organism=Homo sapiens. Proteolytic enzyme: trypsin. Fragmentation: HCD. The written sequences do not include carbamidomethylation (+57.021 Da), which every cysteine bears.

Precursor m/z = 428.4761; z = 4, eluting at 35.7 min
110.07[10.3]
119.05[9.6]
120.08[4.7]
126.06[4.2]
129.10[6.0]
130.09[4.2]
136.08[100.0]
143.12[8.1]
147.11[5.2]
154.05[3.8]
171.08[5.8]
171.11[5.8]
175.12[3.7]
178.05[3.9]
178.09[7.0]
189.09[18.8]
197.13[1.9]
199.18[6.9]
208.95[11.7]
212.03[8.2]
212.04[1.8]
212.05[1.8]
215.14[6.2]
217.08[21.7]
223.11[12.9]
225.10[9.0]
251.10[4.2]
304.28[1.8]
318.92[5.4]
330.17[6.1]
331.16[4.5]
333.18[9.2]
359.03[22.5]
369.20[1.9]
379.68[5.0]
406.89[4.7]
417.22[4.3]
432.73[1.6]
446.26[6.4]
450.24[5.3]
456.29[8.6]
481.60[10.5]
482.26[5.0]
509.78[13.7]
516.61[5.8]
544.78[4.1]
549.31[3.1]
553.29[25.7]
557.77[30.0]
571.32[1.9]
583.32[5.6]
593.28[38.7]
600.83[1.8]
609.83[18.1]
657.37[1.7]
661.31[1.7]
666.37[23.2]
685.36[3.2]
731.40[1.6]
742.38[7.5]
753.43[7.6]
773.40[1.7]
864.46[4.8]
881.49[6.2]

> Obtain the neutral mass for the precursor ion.
Result 1709.875 Da; calc: (m/z − 1.00728) × 4.

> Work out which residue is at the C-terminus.
The residue is lysine (K).

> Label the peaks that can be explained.
mz,ion
147.11,y1
333.18,y3
446.26,y4
583.32,y5
753.43,y7
881.49,y8
509.78,y9^2+
553.29,y10^2+
369.20,y10^3+
609.83,y11^2+
406.89,y11^3+
666.37,y12^2+
516.61,y14^3+
251.10,b2
129.10,y1-H2O
130.09,y1-NH3
864.46,y8-NH3
432.73,y8-NH3^2+
544.78,y10-NH3^2+
600.83,y11-H2O^2+
657.37,y12-H2O^2+
223.11,a2
143.12,internal GI-CO
171.11,internal GI
189.09,internal SE-CO
217.08,internal SE
225.10,internal SH
330.17,internal SEL
110.07,H immonium
136.08,Y immonium

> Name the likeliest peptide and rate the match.
YSELISHQGIHIGEK
Estimated probability: 99%